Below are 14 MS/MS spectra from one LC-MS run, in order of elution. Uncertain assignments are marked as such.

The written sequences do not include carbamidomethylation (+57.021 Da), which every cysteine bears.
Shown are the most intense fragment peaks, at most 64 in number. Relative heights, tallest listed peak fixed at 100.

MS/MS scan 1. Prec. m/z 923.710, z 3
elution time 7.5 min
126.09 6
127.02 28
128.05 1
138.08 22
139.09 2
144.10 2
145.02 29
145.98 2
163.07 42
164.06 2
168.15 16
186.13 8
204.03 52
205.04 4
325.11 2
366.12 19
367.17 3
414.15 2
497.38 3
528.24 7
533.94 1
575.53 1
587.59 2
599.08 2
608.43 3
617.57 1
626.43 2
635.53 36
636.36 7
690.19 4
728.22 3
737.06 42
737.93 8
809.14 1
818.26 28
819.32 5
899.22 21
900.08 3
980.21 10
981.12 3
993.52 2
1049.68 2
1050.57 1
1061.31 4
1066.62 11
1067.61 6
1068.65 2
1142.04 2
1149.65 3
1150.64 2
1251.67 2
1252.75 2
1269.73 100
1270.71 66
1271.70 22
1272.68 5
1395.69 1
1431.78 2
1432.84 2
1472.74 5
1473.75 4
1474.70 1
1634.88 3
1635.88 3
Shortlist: no peptide assigned
Neutral mass: 2768.108 Da

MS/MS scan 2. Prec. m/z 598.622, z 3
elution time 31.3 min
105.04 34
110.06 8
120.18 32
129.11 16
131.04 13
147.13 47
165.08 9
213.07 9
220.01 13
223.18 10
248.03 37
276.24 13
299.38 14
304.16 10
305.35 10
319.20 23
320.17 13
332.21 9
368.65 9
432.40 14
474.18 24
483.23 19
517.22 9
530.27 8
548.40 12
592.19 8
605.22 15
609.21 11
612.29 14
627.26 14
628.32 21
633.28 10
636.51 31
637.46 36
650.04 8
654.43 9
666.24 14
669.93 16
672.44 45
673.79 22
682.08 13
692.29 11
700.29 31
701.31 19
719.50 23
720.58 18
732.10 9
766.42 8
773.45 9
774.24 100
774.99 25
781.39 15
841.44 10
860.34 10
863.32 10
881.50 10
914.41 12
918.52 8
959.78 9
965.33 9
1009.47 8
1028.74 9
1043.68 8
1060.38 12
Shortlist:
#1 SCFQQN(deam)NNKPEISVK [0.65]
#2 SCFQQNN(deam)NKPEISVK [0.15]
#3 SCFQQ(deam)NNNKPEISVK [0.15]
Species: Homo sapiens | Neutral mass: 1792.844 Da
Assignments, assuming the first: 120.18 (imm(F)), 129.11 (y1-H2O), 147.13 (y1), 220.01 (a2), 248.03 (b2), 633.28 (b5-H2O), 636.51 (y11++), 654.43 (y6-H2O), 672.44 (y6), 700.29 (y12++), 774.24 (y13++), 774.99 (b13++), 914.41 (y8), 1028.74 (y9)

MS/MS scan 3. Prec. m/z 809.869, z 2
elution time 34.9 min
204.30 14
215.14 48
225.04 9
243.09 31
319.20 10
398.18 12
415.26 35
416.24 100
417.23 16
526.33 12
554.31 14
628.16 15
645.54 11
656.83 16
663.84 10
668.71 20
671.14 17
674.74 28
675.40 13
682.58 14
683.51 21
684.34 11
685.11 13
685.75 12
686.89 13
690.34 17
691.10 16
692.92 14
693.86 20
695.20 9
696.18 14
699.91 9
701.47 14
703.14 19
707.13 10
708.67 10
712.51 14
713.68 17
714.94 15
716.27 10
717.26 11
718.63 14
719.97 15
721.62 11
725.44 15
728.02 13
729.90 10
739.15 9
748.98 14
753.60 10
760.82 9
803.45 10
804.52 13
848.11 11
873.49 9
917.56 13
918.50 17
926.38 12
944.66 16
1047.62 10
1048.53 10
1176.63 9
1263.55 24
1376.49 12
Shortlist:
#1 EILSEENEMQPN(deam)GK [0.99]
Species: Homo sapiens | Neutral mass: 1617.723 Da
Assignments: 204.30 (y2), 215.14 (a2), 225.04 (b2-H2O), 243.09 (b2), 319.20 (y3), 398.18 (y4-H2O), 415.26 (a4), 416.24 (y4), 417.23 (y4 isotope), 526.33 (y5-H2O), 554.31 (b5-H2O), 675.40 (y6), 701.47 (b6), 804.52 (y7), 918.50 (y8), 926.38 (b8-H2O), 1047.62 (y9), 1176.63 (y10), 1263.55 (y11), 1376.49 (y12)

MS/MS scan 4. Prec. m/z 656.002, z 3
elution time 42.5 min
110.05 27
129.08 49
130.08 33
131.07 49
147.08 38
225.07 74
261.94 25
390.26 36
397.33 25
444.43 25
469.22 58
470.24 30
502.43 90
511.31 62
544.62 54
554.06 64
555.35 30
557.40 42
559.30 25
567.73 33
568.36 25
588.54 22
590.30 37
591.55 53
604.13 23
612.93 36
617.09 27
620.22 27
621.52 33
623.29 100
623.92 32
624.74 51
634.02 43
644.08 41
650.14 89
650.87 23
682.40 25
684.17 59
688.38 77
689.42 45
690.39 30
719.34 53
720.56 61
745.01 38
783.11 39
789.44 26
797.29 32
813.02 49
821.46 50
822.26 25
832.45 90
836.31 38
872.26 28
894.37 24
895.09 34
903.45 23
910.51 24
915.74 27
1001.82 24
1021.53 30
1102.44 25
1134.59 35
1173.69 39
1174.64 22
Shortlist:
#1 SHDLKPN(deam)GGNILVTEENK [0.65]
#2 SHDLKPNGGN(deam)ILVTEENK [0.25]
Species: Homo sapiens | Neutral mass: 1964.984 Da
Assignments, assuming the first: 110.05 (imm(H)), 129.08 (y1-H2O), 147.08 (y1), 225.07 (b2), 390.26 (y3), 397.33 (b7++), 511.31 (b10++), 567.73 (b11++), 620.22 (y5), 624.74 (b12++), 650.14 (precursor-H2O+++), 719.34 (y6), 832.45 (y7), 910.51 (b17++), 1021.53 (b10), 1134.59 (b11), 1173.69 (y11), 1174.64 (y11 isotope)

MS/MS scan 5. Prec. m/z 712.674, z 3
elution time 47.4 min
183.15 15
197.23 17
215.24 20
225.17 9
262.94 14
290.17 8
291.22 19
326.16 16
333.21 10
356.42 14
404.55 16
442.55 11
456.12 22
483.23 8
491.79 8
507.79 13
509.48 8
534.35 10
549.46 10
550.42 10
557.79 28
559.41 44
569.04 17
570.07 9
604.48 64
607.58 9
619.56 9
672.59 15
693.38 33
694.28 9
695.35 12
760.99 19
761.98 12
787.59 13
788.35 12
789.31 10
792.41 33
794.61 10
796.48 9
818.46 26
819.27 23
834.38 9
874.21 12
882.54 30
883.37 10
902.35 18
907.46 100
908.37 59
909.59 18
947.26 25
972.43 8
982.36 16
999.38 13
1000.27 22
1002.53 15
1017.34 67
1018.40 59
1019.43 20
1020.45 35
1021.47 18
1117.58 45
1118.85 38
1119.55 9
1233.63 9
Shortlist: no reliable match
Neutral mass: 2135.000 Da

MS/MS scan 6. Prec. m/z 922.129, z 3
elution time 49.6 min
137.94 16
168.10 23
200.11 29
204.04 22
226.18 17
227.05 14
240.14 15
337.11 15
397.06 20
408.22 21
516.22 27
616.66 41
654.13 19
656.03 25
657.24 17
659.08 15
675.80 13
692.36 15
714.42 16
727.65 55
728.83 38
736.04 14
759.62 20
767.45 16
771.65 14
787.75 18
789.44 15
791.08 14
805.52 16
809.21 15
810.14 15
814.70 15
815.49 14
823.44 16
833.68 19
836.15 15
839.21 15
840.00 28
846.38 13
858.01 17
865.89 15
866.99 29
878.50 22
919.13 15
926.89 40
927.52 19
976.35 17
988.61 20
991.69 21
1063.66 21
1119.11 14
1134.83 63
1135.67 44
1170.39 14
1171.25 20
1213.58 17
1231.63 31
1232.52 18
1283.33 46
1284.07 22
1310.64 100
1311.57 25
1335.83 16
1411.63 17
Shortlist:
#1 AQGPAASAEEPKPVEAPAAN(deam)SDQTVTVK [0.55]
#2 AQGPAASAEEPKPVEAPAANSDQ(deam)TVTVK [0.25]
Neutral mass: 2763.365 Da
Assignments, assuming the first: 200.11 (b2), 240.14 (b3-NH3), 337.11 (b4-NH3), 408.22 (b5-NH3), 616.66 (y12++), 767.45 (b16++), 814.70 (y16++), 926.89 (y18++), 991.69 (y19++), 1063.66 (y10), 1134.83 (y11 or y22++), 1213.58 (y12-H2O), 1231.63 (y12), 1232.52 (y12 isotope), 1283.33 (y26++)

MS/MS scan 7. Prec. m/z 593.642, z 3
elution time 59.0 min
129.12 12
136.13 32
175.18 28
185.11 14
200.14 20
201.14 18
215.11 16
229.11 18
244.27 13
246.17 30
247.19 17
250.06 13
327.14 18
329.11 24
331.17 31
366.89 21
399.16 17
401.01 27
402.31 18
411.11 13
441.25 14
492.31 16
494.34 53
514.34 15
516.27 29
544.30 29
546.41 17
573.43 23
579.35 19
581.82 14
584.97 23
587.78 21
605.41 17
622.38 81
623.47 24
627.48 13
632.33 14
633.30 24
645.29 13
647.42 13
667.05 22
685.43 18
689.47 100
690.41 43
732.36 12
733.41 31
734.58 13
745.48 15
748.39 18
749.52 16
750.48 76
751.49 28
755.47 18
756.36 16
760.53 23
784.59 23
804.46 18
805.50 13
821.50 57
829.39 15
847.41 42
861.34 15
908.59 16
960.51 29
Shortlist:
#1 AKNRYGNIIAYDHSR picked at isotope +1 [0.95]
Species: Homo sapiens | Neutral mass: 1777.904 Da (M+1 peak)
Assignments: 136.13 (imm(Y)), 175.18 (y1), 200.14 (b2), 399.16 (y3), 514.34 (y4), 573.43 (y10++), 633.30 (b5), 748.39 (y6), 804.46 (b7), 861.34 (y7)

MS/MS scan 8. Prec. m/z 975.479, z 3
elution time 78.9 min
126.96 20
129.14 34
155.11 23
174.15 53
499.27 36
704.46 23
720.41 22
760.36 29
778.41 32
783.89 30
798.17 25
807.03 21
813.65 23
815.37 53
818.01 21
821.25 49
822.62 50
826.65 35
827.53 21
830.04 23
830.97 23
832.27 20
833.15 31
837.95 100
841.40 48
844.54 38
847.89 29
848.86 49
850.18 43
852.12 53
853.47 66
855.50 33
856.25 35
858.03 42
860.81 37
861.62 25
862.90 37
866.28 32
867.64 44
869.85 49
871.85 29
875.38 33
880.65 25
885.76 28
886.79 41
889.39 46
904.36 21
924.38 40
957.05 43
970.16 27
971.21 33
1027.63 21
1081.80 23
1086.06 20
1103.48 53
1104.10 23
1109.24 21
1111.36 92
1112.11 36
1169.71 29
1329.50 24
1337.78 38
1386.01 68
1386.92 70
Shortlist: no reliable match
Neutral mass: 2923.415 Da

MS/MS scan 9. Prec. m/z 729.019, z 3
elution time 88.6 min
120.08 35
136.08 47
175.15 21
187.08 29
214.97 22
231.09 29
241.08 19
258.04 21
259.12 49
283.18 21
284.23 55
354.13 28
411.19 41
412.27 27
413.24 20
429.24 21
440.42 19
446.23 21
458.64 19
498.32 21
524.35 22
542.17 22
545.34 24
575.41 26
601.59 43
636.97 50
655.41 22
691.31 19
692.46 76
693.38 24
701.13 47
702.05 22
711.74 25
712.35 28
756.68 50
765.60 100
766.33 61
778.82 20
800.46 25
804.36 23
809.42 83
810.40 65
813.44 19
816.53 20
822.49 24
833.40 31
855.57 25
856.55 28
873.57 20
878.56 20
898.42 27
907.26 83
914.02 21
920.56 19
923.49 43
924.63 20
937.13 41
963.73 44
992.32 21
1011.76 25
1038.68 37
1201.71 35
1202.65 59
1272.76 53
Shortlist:
#1 EELGLIEQ(deam)AYDNPHEALSR [0.75]
#2 EELGLIEQAYDN(deam)PHEALSR [0.05]
Species: Homo sapiens | Neutral mass: 2184.035 Da
Assignments, assuming the first: 136.08 (imm(Y)), 175.15 (y1), 231.09 (a2), 241.08 (b2-H2O), 259.12 (b2), 354.13 (b3-H2O), 411.19 (b4-H2O), 429.24 (b4), 446.23 (y4), 524.35 (b5-H2O), 542.17 (b5), 575.41 (y5), 601.59 (y10++), 636.97 (y11++), 655.41 (b6), 701.13 (y12++), 712.35 (y6), 766.33 (y13++), 809.42 (y7), 822.49 (y14++), 907.26 (y16++), 923.49 (y8), 924.63 (y8 isotope), 1038.68 (y9), 1201.71 (y10), 1272.76 (y11)

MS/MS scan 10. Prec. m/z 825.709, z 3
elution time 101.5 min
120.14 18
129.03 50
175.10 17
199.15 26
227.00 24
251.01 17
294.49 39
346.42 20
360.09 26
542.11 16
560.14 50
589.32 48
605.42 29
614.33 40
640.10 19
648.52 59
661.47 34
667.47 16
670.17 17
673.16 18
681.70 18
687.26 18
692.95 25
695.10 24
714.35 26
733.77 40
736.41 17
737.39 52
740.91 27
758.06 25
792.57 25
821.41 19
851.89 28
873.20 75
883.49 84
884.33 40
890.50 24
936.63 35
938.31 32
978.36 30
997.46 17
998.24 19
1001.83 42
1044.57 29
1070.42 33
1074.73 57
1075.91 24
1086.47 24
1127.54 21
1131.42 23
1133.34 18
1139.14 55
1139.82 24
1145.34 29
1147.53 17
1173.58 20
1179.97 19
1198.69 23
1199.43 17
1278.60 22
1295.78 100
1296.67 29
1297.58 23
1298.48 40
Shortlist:
#1 TPEFEEFN(deam)GKPDSLFFNDGQR [0.98]
Species: Homo sapiens | Neutral mass: 2474.105 Da
Assignments: 120.14 (imm(F)), 175.10 (y1), 199.15 (b2), 589.32 (y5), 648.52 (y11++), 736.41 (y6), 883.49 (y7), 884.33 (y7 isotope), 936.63 (y16++), 1074.73 (y18++), 1139.14 (y19++), 1198.69 (y10), 1295.78 (y11), 1296.67 (y11 isotope)

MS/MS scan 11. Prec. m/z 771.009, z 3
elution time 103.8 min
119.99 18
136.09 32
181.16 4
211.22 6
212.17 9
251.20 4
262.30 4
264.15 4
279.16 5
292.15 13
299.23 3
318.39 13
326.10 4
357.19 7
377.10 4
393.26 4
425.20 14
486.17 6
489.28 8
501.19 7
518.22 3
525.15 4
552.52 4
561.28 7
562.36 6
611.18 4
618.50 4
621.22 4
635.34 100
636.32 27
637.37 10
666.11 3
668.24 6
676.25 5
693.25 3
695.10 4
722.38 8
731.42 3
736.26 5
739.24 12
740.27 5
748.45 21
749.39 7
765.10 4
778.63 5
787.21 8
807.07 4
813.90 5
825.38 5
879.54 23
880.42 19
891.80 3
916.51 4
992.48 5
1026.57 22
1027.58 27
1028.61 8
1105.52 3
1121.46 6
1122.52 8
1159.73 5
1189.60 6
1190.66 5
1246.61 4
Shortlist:
#1 YQTDCAPNN(deam)GYFMIPLYDK [0.70]
#2 YQTDCAPN(deam)NGYFMIPLYDK [0.20]
Neutral mass: 2310.005 Da
Assignments, assuming the first: 119.99 (imm(F)), 136.09 (imm(Y)), 262.30 (y2), 264.15 (a2), 292.15 (b2), 318.39 (y5++), 393.26 (b3), 425.20 (y3), 635.34 (y5), 636.32 (y5 isotope), 668.24 (b5), 731.42 (y6-NH3), 739.24 (b6), 740.27 (b6 isotope), 748.45 (y6), 749.39 (y6 isotope), 879.54 (y7), 1026.57 (y8), 1122.52 (b10), 1189.60 (y9), 1190.66 (y9 isotope), 1246.61 (y10)

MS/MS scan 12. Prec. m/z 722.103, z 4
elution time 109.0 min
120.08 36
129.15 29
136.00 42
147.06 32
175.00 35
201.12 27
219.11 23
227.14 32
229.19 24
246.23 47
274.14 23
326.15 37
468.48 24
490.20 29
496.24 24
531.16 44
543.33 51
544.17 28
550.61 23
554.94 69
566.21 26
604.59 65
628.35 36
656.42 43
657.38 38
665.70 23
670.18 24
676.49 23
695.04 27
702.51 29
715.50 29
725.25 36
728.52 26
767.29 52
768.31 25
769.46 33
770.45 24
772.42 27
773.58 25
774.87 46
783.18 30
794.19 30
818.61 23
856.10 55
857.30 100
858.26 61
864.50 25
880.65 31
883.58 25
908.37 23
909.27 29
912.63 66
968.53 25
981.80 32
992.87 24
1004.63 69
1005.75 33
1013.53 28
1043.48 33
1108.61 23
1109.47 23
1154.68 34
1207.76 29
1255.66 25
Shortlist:
#1 EKDPEM(ox)LVDLQYSLANSYASTPELR [0.60]
#2 EKDP(ox)EMLVDLQYSLANSYASTPELR [0.15]
#3 VSDFGM(ox)ARYVLDDQYTSSSGAKFPVK picked at isotope +1 [0.10]
Neutral mass: 2884.383 Da
Assignments, assuming the first: 136.00 (imm(Y)), 175.00 (y1), 496.24 (y4-H2O), 702.51 (y6), 783.18 (b13++)

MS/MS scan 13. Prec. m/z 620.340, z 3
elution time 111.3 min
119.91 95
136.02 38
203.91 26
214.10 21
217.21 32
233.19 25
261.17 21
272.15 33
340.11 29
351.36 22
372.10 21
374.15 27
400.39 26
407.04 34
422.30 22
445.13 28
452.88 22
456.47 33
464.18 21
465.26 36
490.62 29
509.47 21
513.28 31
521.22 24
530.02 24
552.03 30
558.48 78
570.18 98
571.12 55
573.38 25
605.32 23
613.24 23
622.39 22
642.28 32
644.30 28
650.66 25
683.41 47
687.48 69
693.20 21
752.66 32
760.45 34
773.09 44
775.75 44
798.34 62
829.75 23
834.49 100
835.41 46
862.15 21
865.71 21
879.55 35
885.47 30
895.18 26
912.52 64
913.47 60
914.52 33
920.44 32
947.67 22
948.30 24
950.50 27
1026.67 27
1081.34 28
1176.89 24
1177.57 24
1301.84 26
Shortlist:
#1 DRANLIN(deam)NIFELAGLGK [0.90]
Species: Homo sapiens | Neutral mass: 1857.998 Da
Assignments: 119.91 (imm(F)), 272.15 (b2), 374.15 (y4), 513.28 (b9++), 558.48 (y6), 570.18 (b5), 683.41 (b6), 687.48 (y7), 798.34 (b7), 834.49 (y8), 835.41 (y8 isotope), 912.52 (b8), 947.67 (y9)

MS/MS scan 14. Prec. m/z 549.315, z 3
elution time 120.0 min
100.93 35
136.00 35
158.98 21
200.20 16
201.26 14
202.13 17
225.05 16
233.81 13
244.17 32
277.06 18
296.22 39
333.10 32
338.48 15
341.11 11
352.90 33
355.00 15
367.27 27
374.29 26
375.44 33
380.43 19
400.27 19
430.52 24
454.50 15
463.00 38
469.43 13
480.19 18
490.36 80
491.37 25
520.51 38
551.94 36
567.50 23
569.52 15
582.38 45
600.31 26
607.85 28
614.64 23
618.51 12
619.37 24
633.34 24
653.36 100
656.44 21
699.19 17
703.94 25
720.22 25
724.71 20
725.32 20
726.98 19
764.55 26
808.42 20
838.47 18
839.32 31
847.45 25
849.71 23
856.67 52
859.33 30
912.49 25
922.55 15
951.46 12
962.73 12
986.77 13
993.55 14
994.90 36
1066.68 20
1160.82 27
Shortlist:
#1 NIIQLIINAYN(deam)SIR [0.98]
Species: Homo sapiens | Neutral mass: 1644.923 Da
Assignments: 136.00 (imm(Y)), 200.20 (a2), 341.11 (b3), 375.44 (y3), 469.43 (b4), 490.36 (y4), 491.37 (y4 isotope), 582.38 (b5), 653.36 (y5), 808.42 (b7), 838.47 (y7), 922.55 (b8), 951.46 (y8), 993.55 (b9)

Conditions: The sample derives from Homo sapiens. The sample was digested using trypsin. Acquired on Orbitrap Eclipse with HCD. Expect fragment mass errors of up to 0.5 m/z.